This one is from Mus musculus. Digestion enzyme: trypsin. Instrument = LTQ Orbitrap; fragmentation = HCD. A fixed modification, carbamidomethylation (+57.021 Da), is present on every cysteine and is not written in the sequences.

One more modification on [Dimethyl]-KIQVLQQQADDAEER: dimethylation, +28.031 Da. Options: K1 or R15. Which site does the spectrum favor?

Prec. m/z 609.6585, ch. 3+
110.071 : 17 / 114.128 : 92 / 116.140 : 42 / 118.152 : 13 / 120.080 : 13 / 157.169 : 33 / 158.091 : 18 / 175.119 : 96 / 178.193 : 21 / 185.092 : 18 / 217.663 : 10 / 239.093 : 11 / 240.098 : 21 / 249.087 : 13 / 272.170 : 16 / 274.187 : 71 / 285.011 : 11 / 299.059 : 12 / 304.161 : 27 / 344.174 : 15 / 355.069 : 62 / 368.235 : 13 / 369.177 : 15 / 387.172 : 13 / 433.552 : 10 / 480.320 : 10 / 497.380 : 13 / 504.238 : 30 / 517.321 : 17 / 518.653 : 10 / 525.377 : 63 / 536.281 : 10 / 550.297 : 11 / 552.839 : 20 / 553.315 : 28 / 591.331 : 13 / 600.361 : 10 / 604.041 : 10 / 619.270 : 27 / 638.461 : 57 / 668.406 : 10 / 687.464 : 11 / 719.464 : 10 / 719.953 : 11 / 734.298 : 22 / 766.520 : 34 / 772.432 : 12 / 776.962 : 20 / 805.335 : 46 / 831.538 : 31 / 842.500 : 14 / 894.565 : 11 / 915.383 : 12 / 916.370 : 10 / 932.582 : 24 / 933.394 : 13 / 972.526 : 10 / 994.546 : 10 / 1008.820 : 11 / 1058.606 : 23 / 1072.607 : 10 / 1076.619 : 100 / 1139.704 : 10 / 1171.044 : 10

y1 at 175.119, b4 at 525.377 and b5 at 638.461 can be matched with the modification on K1, but not with it on R15. K1 is the modified position, so the peptide reads [Dimethyl]-K[Dimethyl]IQVLQQQADDAEER.

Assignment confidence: good, 90%
Peak labels: 157.17 = a1, 158.09 = y1-NH3, 175.12 = y1, 304.16 = y2, 497.38 = a4, 504.24 = y4, 525.38 = b4, 619.27 = y5, 638.46 = b5, 734.30 = y6, 766.52 = b6, 805.34 = y7, 915.38 = y8-H2O, 916.37 = y8-NH3, 933.39 = y8